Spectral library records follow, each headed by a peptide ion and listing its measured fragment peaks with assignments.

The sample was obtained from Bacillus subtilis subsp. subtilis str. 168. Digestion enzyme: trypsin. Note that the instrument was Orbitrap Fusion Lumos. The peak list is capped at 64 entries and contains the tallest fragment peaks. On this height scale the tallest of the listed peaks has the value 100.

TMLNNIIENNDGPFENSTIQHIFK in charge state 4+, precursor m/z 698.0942
157.097 24
178.279 43
178.284 28
205.100 40 a2
226.082 9
229.093 10 internal NN
233.095 26 b2
243.134 11 internal IE
294.181 18 y2
330.181 15
342.177 24 internal LNN
344.178 21
400.720 30
455.261 11 internal LNNI
465.242 13
487.589 10 y12^3+
544.324 21 y4
557.237 11 b5-NH3
574.265 61 b5
579.285 12
620.967 18 y16^3+
653.296 14
663.981 10 y17^3+
664.315 18 y17^3+ isotope
669.337 13 b6-H2O
670.322 31 b6-NH3
672.381 14 y5
687.348 100 b6
689.340 9
689.832 19
693.591 12 prec-H2O^4+
693.839 34 prec-NH3^4+
694.089 39 prec-NH3^4+ isotope
696.002 17
701.676 9 y18^3+
702.010 26
730.880 33 y12^2+
759.390 81 y13^2+
783.407 10 b7-NH3
785.466 8 y6
800.432 14 b7
816.904 52 y14^2+
842.081 9
847.752 17
853.092 10 y22^3+
853.428 19 y22^3+ isotope
865.418 9 y15-NH3^2+
873.925 28 y15^2+
874.426 37 y15^2+ isotope
886.512 9 y7
922.433 18 y16-NH3^2+
929.475 13 b8
930.946 49 y16^2+
973.545 18 y8
978.449 14
986.462 12 y17-H2O^2+
986.957 63 y17-NH3^2+
995.467 73 y17^2+
1001.450 9
1043.499 22
1052.009 35 y18^2+
1087.588 18 y9
1201.640 12
1216.632 11 y10
Certainty: very strong

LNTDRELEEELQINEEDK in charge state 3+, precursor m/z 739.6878
178.281 100
222.864 6
228.134 12 b2
258.108 6
259.093 6 internal EE
262.140 13 y2
438.208 21 y7^2+
494.751 10 y8^2+
498.759 8
520.224 8 y4
538.228 9
550.764 6 b9^2+
551.266 8
562.239 5
563.281 7
586.756 9
601.290 5
606.773 7 b10-NH3^2+
615.285 39 b10^2+
627.310 19
634.267 46 y5
641.808 10
654.394 6
658.332 6
667.272 8
667.357 6
671.828 21 b11^2+
676.841 9
677.344 10
690.842 12
705.855 6
727.845 6
730.829 6
733.684 12 prec-H2O^3+
734.683 14
735.857 28 b12^2+
747.352 54 y6
773.380 9
792.902 15
826.410 11
837.377 29
842.436 8 b7
858.388 18 y7-NH3
865.371 28
875.409 31 y7
883.427 15
911.422 8
914.941 8
936.436 13 y15-NH3^2+
971.476 19 b8
971.954 12
978.956 5
988.494 20 y8
995.466 16 y16^2+
996.513 9
1024.507 8
1100.520 14 b9
1130.003 7
1153.548 7
1154.547 8
1229.563 34 b10
1342.658 6 b11
1912.198 6
1962.924 6
Certainty: very strong

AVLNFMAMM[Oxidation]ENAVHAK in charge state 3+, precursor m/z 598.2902
147.113 4 y1
171.113 22 b2
178.282 100
192.471 4
201.123 4 y2-NH3
218.150 6 y2
227.951 4
228.134 6
250.602 4
251.103 28
257.574 4
260.198 5
261.191 4
261.860 4
279.097 10
280.558 4
305.504 4
336.119 14
358.066 5
386.812 5
397.679 6
401.062 4
416.261 5
454.222 10
523.242 6
532.187 4
537.304 5
541.587 13 y14^3+
541.922 15 y14^3+ isotope
585.996 7
589.783 5
596.096 6
603.724 5
624.780 8 y11^2+
632.336 8
639.357 7 y6
647.328 14
662.161 4
683.988 5
696.295 6
698.314 17 y12^2+
748.372 28
755.336 19 y13^2+
755.838 22 y13^2+ isotope
768.400 6 y7
790.536 5
811.878 52 y14^2+
875.473 5
915.435 5 y8
918.477 48
1029.520 5
1046.476 7 y9
1050.465 4
1063.489 9
1075.874 4
1091.090 5
1441.355 4
1577.233 5
Certainty: strong